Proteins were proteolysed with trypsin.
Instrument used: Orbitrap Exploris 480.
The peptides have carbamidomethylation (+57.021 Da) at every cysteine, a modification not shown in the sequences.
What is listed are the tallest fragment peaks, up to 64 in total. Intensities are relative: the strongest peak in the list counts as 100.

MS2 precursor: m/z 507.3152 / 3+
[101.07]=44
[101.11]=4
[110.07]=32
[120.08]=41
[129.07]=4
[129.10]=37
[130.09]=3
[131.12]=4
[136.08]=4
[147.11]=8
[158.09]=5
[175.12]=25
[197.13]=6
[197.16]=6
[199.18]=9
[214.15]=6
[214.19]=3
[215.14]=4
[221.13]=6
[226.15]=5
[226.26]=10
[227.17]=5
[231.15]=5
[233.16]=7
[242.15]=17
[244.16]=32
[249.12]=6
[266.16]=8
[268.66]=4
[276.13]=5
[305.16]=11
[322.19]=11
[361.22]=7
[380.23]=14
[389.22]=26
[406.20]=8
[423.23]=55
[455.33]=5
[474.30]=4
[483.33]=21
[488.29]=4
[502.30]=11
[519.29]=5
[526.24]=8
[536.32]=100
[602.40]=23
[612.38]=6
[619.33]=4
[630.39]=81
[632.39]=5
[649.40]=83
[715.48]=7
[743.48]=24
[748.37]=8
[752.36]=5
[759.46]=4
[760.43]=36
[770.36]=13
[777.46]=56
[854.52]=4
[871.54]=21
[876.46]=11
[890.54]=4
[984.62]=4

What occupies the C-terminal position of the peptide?
Arginine, symbol R.

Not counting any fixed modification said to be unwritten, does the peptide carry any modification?
No, none.

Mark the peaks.
536.32: y4, 649.40: y5, 630.39: b6, 777.46: y6, 423.23: y3, 101.07: imm(Q), 120.08: imm(F), 760.43: y6-NH3, 389.22: int. FIQ, 175.12: y1, 743.48: b7, 602.40: a6, 483.33: b5, 871.54: b8, 242.15: int. IQ, 380.23: y6-H2O++, 322.19: y2, 305.16: y2-NH3, 502.30: int. FIQI, 199.18: int. IL-CO, 406.20: y3-NH3, 715.48: a7, 233.16: b5-H2O++, 249.12: int. TF, 197.13: int. IT-H2O, 221.13: int. TF-CO, 214.15: int. IQ-CO, 612.38: b6-H2O, 455.33: a5, 276.13: int. GAF, 227.17: int. IL, 158.09: y1-NH3, 519.29: y4-NH3, 890.54: y7, 984.62: b9, 268.66: y4++, 101.11: a1, 215.14: int. IT, 129.07: int. GA, 214.19: a2

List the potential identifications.
KILGAFIQIITFR - 0.99
Probable second peptide in the scan: HKEMPFPK, 2+, precursor 507.27. Ions: 147.11: y1, 244.16: y2, 266.16: b2, 488.29: y4, 526.24: b4, 619.33: y5, 748.37: y6, 876.46: y7